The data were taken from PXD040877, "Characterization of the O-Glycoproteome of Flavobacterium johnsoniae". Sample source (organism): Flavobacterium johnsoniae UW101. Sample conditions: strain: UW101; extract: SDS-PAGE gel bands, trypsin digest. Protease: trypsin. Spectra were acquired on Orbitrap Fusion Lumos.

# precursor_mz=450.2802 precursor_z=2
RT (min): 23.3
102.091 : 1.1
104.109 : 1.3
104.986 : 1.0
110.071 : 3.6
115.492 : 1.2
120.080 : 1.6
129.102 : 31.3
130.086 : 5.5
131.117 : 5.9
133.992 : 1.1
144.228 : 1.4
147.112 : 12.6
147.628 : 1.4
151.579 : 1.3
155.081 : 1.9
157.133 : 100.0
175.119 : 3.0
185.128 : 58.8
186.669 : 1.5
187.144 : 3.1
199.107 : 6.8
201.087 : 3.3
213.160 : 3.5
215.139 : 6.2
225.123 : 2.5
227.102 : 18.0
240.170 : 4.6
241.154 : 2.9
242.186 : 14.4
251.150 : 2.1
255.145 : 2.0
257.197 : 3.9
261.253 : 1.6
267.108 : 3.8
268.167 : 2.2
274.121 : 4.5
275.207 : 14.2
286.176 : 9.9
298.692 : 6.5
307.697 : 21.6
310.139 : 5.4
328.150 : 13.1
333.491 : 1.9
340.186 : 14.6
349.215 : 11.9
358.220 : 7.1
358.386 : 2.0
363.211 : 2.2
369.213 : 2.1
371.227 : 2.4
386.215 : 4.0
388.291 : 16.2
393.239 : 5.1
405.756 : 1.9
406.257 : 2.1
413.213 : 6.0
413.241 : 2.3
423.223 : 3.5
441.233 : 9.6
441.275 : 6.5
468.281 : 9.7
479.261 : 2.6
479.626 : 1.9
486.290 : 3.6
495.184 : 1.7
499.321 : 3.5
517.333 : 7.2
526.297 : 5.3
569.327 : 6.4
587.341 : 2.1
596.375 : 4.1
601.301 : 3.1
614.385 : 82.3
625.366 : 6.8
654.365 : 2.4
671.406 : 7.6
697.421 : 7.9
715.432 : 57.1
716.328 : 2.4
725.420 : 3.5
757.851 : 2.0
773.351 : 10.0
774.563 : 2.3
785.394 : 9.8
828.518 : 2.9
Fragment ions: 157.133 -> a2 | 614.385 -> y5 | 185.128 -> b2 | 715.432 -> y6 | 129.102 -> y1-H2O | 307.697 -> y5++ | 227.102 -> internal PE | 388.291 -> y3 | 340.186 -> internal PEL | 242.186 -> internal LK | 275.207 -> y2 | 328.150 -> internal TPE | 147.112 -> y1 | 349.215 -> y6-H2O++ | 286.176 -> b3 | 468.281 -> internal PELK | 441.233 -> internal LTPE | 697.421 -> y6-H2O | 517.333 -> y4 | 358.220 -> y6++ | 199.107 -> internal TP | 441.275 -> parent-H2O++ | 298.692 -> y5-H2O++ | 215.139 -> internal LT | 130.086 -> y1-NH3 | 310.139 -> internal TPE-H2O | 596.375 -> y5-H2O | 257.197 -> y2-H2O | 499.321 -> y4-H2O | 187.144 -> internal LT-CO | 828.518 -> y7 | 371.227 -> internal ELK | 268.167 -> b3-H2O | 405.756 -> y7-H2O++
Assignment: ALTPELKK
Estimated confidence: very high, 99%
PTMs: none | Chemical formula: C41H74N10O12 | Monoisotopic mass: 898.5488 Da | Precursor mass error: -3.2 ppm | Intensity explained: 78% | Cleavages seen: 7 of 7 | Protein: RNA binding S1 domain protein (Fjoh_1021, A5FL63) | Residues: 79-86 | Measured neutral mass: 898.546 Da
Another precursor seems to contribute: LC[Carbamidomethyl]VLHEK [z=2] - 274.121 -> b2 | 413.213 -> y3 | 526.297 -> y4 | 625.366 -> y5 | 785.394 -> y6